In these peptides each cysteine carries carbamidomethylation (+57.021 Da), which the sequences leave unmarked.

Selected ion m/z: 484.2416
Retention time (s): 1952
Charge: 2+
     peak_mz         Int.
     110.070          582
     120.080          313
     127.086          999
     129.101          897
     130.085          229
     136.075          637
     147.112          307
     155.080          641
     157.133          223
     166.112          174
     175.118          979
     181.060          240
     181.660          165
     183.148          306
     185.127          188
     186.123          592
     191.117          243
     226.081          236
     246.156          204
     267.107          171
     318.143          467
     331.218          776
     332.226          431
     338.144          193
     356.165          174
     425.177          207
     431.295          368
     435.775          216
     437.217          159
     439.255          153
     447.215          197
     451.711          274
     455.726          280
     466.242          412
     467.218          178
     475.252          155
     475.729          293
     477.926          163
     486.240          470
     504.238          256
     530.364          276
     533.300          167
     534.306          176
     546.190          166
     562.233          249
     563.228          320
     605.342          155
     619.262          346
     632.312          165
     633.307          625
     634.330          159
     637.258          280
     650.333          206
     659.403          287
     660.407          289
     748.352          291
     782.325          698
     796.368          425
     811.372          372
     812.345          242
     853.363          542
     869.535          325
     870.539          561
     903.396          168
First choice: GPYFGDRR - confident
Molecular formula: C43H62N14O12 | Calculated mass: 966.4672 Da | Explained intensity: 35% | Backbone bonds with an ion: 5 of 7 | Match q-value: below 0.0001 | From protein: Chaperonin GroEL 1 (groEL1, P9WPE9) | Taxon: Mycobacterium tuberculosis | Neutral mass: 966.469 Da
Explained peaks: 175.118 [y1]; 331.218 [y2]; 650.333 [y5]; 455.726 [y7^2+]; 155.080 [b2]; 318.143 [b3]; 637.258 [b6]; 486.240 [y4-17]; 633.307 [y5-17]; 796.368 [y6-17]; 447.215 [y7-17^2+]; 127.086 [a2]; 475.729 [precursor-17^2+]; 120.080 [Imm-F]; 136.075 [Imm-Y]
Probably co-isolated: QNAEHPIEVVGKK, 3+, precursor 483.60. Ions: 147.112 [y1]; 332.226 [y3]; 431.295 [y4]; 530.364 [y5]; 659.403 [y6]; 869.535 [y8]

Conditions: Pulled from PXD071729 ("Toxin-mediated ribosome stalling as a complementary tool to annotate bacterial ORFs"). Source organism: Mycobacterium tuberculosis H37Rv. Enzyme used for proteolysis: trypsin. Acquisition was done on Orbitrap Eclipse.